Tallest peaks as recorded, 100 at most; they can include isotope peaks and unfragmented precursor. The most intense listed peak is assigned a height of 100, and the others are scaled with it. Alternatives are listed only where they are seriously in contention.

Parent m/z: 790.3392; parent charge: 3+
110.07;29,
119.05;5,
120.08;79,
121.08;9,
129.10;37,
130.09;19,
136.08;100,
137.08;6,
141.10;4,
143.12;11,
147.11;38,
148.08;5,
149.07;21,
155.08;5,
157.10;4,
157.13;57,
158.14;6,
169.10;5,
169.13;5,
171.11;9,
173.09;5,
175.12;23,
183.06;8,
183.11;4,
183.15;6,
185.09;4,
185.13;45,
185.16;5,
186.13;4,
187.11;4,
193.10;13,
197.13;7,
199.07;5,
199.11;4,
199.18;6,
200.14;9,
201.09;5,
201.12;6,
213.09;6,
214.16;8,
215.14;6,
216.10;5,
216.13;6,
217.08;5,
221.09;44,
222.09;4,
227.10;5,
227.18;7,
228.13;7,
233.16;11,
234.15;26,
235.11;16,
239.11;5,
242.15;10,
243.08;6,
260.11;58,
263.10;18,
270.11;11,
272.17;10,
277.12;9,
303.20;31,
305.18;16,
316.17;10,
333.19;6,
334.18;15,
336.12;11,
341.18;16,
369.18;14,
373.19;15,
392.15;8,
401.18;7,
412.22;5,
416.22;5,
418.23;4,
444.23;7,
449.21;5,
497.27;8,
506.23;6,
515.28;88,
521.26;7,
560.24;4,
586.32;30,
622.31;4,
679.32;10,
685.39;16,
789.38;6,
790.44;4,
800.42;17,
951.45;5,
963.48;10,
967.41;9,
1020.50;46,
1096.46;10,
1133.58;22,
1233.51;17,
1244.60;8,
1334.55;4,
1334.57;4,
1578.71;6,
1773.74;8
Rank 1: YGLFDFEYTHQ[Deamidated]C[Carbamidomethyl]QGTSEASK
Posterior probability: 0.95
Modifications: deamidation on Q11 and carbamidomethylation on C12; Formula: C104H145N25O37S; Calculated monoisotopic mass: 2367.9954 Da; Precursor mass error: +0.2 ppm; Intensity explained: 37%; Backbone bonds with an ion: 13 of 19; Stretches of unproven order: Y1-G2, F4-D5, F6-Y8, C12-Q13, S16-E17
Ion assignments:
110.07	immonium H
120.08	immonium F
121.08	immonium F iso1
129.10	y1-H2O
130.09	y1-NH3
136.08	immonium Y
137.08	immonium Y iso1
147.11	y1
193.10	a2
216.13	y2-H2O
221.09	b2
222.09	b2 iso1
234.15	y2
305.18	y3
334.18	b3
392.15	internal DFE
416.22	y4-H2O
521.26	y5
622.31	y6
679.32	y7
967.41	y9
1096.46	y10
1233.51	y11
1334.57	y12
1773.74	y15

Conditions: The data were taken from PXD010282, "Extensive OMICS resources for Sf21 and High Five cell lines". Species listed for the study: Spodoptera frugiperda and Trichoplusia ni. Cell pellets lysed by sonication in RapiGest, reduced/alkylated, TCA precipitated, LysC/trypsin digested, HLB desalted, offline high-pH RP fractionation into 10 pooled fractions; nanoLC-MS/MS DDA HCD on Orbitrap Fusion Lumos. Recorded for this sample: strain: Sf21; material: cells; extract: tryptic peptides, high pH reversed-phase prefractionated; method: MaxQuant Andromeda peak list, HCD FTMS. Enzyme used for proteolysis: trypsin. Multiply charged fragments may be listed at their singly charged m/z, since the data were charge-deconvoluted.